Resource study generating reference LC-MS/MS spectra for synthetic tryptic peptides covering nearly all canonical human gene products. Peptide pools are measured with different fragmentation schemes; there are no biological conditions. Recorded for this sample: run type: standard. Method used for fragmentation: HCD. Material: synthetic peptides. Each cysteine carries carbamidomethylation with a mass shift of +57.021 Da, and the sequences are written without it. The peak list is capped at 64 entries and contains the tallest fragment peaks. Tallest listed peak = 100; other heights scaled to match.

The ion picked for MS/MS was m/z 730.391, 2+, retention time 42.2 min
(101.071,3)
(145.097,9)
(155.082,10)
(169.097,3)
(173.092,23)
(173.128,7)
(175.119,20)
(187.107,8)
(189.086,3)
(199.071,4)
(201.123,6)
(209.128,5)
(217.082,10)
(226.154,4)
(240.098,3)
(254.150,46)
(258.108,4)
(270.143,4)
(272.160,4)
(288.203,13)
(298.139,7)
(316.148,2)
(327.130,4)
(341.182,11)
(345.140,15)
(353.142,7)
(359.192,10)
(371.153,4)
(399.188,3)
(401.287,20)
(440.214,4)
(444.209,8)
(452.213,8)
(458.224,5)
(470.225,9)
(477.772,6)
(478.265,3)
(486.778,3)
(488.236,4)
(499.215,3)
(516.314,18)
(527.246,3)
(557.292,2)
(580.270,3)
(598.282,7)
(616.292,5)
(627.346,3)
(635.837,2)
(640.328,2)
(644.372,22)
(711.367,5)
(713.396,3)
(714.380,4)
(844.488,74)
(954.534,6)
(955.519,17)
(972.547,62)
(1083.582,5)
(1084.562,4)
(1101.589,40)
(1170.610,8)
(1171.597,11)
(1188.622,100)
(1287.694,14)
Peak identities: 175.119 y_1 | 288.203 y_2 | 401.287 y_3 | 516.314 y_4 | 644.372 y_5 | 844.488 y_7 | 972.547 y_8 | 486.778 y_8 2+ | 1101.589 y_9 | 1188.622 y_10 | 1287.694 y_11 | 173.092 b_2 | 272.160 b_3 | 359.192 b_4 | 488.236 b_5 | 616.292 b_6 | 627.346 y_5-NH3 | 713.396 y_6-H2O | 714.380 y_6-NH3 | 954.534 y_8-H2O | 955.519 y_8-NH3 | 477.772 y_8-H2O 2+ | 478.265 y_8-NH3 2+ | 1083.582 y_9-H2O | 1084.562 y_9-NH3 | 1170.610 y_10-H2O | 1171.597 y_10-NH3 | 635.837 y_11-NH3 2+ | 155.082 b_2-H2O | 254.150 b_3-H2O | 341.182 b_4-H2O | 470.225 b_5-H2O | 598.282 b_6-H2O | 711.367 b_7-H2O | 145.097 a_2 | 169.097 int(VS-H2O) | 173.128 int(TV-CO) | 187.107 int(VS) | 189.086 int(SE-CO) | 199.071 int(SE-H2O) | 201.123 int(TV) | 217.082 int(SE) | 240.098 int(EQ-H2O) | 258.108 int(EQ) | 298.139 int(VSE-H2O) | 316.148 int(VSE) | 327.130 int(SEQ-H2O) | 345.140 int(SEQ) | 444.209 int(VSEQ) | 458.224 int(SEQL) | 101.071 Q immonium
ID: ATVSEQLSQDLLR
ID confidence: confident
Elemental formula: C61H106N18O23; Theoretical neutral mass: 1458.7678 Da; Neutral mass: 1458.767 Da